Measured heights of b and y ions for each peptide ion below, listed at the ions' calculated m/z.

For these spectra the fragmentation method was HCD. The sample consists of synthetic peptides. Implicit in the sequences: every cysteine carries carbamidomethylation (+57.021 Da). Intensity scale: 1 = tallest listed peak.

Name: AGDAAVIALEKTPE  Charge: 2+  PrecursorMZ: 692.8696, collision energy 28
129.07  0.01 <b2>
244.09  0.15 <b3>
245.11  1.00 <y2>
315.13  0.14 <b4>
346.16  0.11 <y3>
386.17  0.33 <b5>
474.26  0.10 <y4>
485.24  0.33 <b6>
598.32  0.11 <b7>
603.30  0.09 <y5>
669.36  0.10 <b8>
716.38  0.09 <y6>
782.44  0.04 <b9>
787.42  0.17 <y7>
900.50  0.18 <y8>
911.48  0.05 <b10>
999.57  0.08 <y9>
1039.58  0.02 <b11>
1070.61  0.03 <y10>
1140.63  0.26 <b12>
1141.65  0.11 <y11>

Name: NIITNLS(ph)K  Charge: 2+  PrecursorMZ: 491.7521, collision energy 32
147.11  0.67 <y1>
228.13  0.96 <b2>
314.11  0.18 <y2>
341.22  0.15 <b3>
434.73  0.06 <y7++>
541.24  0.07 <y4>
642.29  0.52 <y5>
755.37  1.00 <y6>

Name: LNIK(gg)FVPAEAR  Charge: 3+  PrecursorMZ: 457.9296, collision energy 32
175.12  0.05 <y1>
228.13  0.19 <b2>
246.16  0.16 <y2>
272.15  0.30 <y5++>
341.22  0.04 <b3>
375.20  0.08 <y3>
446.24  0.22 <y4>
543.29  1.00 <y5>
583.36  0.04 <b4>
642.36  0.03 <y6>
730.42  0.09 <b5>
789.43  0.03 <y7>
829.49  0.02 <b6>

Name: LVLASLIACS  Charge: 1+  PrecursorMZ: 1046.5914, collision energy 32
213.16  0.55 <b2>
266.08  0.31 <y2>
326.24  0.65 <b3>
337.12  0.14 <y3>
397.28  0.47 <b4>
450.20  0.08 <y4>
484.31  1.00 <b5>
563.29  0.08 <y5>
597.40  1.00 <b6>
710.48  0.25 <b7>

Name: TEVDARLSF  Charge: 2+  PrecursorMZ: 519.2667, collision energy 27
166.09  0.09 <y1>
231.10  0.75 <b2>
253.12  0.05 <y2>
330.17  0.05 <b3>
404.22  0.03 <y7++>
436.73  0.02 <b8++>
445.19  0.01 <b4>
522.30  0.04 <y4>
593.34  0.27 <y5>
672.33  0.02 <b6>
708.37  0.53 <y6>
785.42  0.03 <b7>
807.44  1.00 <y7>
872.45  0.05 <b8>
936.48  0.06 <y8>

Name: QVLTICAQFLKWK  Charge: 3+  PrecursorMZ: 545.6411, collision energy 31
147.11  0.28 <y1>
228.13  0.24 <b2>
333.19  0.42 <y2>
341.22  0.02 <b3>
361.22  0.06 <y5++>
442.27  0.02 <b4>
460.77  0.10 <y7++>
461.29  0.35 <y3>
540.79  0.99 <y8++>
574.37  0.32 <y4>
597.33  0.84 <y9++>
647.85  1.00 <y10++>
704.39  0.93 <y11++>
721.44  0.54 <y5>
744.91  0.03 <b12++>
753.93  0.08 <y12++>
849.50  0.30 <y6>
920.54  0.47 <y7>
1080.57  0.52 <y8>
1193.65  0.09 <y9>

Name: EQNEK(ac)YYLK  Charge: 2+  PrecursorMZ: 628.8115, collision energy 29
147.11  0.75 <y1>
258.11  0.19 <b2>
260.20  0.51 <y2>
423.26  0.57 <y3>
500.26  0.12 <y7++>
586.32  0.68 <y4>
756.43  0.77 <y5>
885.47  0.37 <y6>
999.51  1.00 <y7>